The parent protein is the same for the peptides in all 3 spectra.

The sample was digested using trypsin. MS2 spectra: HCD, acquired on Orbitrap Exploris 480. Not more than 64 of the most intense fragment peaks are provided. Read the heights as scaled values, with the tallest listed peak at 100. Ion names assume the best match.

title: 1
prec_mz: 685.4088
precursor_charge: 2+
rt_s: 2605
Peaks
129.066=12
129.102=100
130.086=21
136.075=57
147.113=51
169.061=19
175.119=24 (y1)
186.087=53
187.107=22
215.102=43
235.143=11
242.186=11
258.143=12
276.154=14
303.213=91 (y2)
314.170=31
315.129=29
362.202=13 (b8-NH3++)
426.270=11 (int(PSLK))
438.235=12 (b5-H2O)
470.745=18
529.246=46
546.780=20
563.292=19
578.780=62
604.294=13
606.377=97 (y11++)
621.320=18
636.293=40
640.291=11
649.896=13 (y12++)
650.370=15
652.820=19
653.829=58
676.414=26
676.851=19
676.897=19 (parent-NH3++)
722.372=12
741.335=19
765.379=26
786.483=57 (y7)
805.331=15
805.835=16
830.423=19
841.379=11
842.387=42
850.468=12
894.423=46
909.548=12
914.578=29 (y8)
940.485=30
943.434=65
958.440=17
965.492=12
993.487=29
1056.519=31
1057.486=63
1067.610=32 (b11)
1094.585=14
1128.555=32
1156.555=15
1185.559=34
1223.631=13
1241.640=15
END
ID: ASPSLKGVVIDKR
How sure: 0.99
Probably co-isolated: KLYDKGEFIEK [z=2] - y1 147.113, b2 242.186, y2 276.154, y6 722.372, y7 850.468, y8 965.492, b9 1094.585, y9 1128.555, b10 1223.631, y10 1241.640

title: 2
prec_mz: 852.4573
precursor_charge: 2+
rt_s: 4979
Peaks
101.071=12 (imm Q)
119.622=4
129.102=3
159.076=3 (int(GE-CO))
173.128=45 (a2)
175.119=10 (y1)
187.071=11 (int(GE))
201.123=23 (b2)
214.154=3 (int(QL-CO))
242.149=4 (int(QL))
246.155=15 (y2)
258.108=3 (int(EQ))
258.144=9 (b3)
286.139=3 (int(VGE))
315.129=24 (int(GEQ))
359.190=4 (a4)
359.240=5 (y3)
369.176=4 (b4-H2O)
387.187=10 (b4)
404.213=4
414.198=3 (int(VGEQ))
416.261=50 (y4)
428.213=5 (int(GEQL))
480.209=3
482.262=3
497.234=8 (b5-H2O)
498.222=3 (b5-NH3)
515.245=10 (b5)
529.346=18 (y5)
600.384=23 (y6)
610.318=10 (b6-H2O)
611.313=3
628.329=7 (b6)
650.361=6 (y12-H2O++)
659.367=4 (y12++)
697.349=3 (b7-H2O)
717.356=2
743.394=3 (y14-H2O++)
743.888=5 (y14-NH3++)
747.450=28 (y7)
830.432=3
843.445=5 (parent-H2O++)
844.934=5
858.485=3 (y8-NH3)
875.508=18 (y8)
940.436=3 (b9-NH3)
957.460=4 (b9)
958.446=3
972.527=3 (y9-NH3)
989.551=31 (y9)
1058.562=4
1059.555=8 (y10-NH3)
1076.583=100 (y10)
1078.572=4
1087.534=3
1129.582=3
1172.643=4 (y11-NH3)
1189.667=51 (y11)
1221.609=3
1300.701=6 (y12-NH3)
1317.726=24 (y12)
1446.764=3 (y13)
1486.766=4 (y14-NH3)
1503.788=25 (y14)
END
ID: TVGEQLSNQFAIGLAR
How sure: 0.99

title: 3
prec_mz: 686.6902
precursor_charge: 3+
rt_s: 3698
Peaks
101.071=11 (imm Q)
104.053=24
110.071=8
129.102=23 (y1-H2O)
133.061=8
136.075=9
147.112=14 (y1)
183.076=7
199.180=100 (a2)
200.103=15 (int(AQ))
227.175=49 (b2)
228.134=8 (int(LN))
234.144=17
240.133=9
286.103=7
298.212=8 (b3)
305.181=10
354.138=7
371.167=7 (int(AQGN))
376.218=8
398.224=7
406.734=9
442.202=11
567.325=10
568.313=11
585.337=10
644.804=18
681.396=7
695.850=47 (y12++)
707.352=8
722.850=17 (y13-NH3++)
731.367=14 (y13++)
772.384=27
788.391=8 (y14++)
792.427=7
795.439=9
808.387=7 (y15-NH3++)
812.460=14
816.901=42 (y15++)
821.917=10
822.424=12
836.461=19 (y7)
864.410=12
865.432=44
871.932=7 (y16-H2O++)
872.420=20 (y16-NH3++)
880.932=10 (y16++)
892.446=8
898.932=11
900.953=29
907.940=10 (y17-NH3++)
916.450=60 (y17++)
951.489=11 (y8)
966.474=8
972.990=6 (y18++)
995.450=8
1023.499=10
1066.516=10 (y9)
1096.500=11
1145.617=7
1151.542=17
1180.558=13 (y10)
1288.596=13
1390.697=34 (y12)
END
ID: IIAQGNAPLNDDGTFIRDK
How sure: 0.99
Probably co-isolated: QKAGSIINMASVVGVHGNAGQANYAASK [z=4] - y2 234.144, y3 305.181, y4 376.218, b6 585.337, b8 812.460, y12 1151.542, y13 1288.596

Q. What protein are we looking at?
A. DNA-directed RNA polymerase subunit beta (rpoB, A0A4Q5HJ40, Bacteroides intestinalis).

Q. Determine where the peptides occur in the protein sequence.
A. TVGEQLSNQFAIGLAR (416-431), IIAQGNAPLNDDGTFIRDK (579-597), ASPSLKGVVIDKR (887-899).

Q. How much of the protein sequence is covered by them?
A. The sequence coverage is 48 of 1270 residues, equal to 4%.